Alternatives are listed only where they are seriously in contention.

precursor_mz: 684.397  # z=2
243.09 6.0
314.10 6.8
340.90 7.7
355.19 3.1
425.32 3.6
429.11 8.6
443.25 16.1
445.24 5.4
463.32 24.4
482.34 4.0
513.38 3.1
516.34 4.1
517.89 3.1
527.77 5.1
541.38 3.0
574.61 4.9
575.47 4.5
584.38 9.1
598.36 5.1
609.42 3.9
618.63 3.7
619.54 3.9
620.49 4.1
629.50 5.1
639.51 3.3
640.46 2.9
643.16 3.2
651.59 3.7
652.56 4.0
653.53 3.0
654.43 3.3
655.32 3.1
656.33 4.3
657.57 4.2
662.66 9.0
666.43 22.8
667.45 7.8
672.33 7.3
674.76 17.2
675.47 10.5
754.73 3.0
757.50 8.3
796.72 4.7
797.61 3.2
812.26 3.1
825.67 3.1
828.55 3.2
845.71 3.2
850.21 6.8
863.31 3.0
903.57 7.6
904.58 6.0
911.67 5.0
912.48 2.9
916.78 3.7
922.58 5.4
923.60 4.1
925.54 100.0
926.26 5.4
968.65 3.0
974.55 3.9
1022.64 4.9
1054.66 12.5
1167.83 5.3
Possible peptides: {"SILEPAGALAVAGAK": "99%"}
Chemical formula: C61H106N16O19 | Calculated monoisotopic mass: 1366.7820 Da | Explained intensity: 47% | Backbone bonds with an ion: 9 of 14 | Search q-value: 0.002
Annotated peaks:
243.09 6.0 = none
314.10 6.8 = b3
340.90 7.7 = none
355.19 3.1 = none
425.32 3.6 = b4-H2O
429.11 8.6 = none
443.25 16.1 = b4
445.24 5.4 = y5
463.32 24.4 = y11++
482.34 4.0 = none
513.38 3.1 = none
516.34 4.1 = y6
517.89 3.1 = none
527.77 5.1 = none
541.38 3.0 = none
574.61 4.9 = none
575.47 4.5 = none
584.38 9.1 = y13++
598.36 5.1 = none
609.42 3.9 = none
618.63 3.7 = none
619.54 3.9 = none
620.49 4.1 = none
629.50 5.1 = y7
639.51 3.3 = none
640.46 2.9 = none
643.16 3.2 = none
651.59 3.7 = none
652.56 4.0 = none
653.53 3.0 = none
654.43 3.3 = none
655.32 3.1 = none
656.33 4.3 = none
657.57 4.2 = none
662.66 9.0 = none
666.43 22.8 = none
667.45 7.8 = none
672.33 7.3 = none
674.76 17.2 = none
675.47 10.5 = parent-H2O++
754.73 3.0 = none
757.50 8.3 = y9
796.72 4.7 = none
797.61 3.2 = none
812.26 3.1 = none
825.67 3.1 = none
828.55 3.2 = y10
845.71 3.2 = none
850.21 6.8 = none
863.31 3.0 = none
903.57 7.6 = none
904.58 6.0 = none
911.67 5.0 = none
912.48 2.9 = none
916.78 3.7 = none
922.58 5.4 = none
923.60 4.1 = none
925.54 100.0 = y11
926.26 5.4 = none
968.65 3.0 = none
974.55 3.9 = none
1022.64 4.9 = b11
1054.66 12.5 = y12
1167.83 5.3 = y13

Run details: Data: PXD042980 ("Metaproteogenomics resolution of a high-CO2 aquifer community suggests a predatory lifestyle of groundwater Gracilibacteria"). Digestion of the proteins employed trypsin. The spectra come from LTQ Orbitrap Elite, and fragmentation was by CID. Fragment m/z values are accurate only to about 0.5.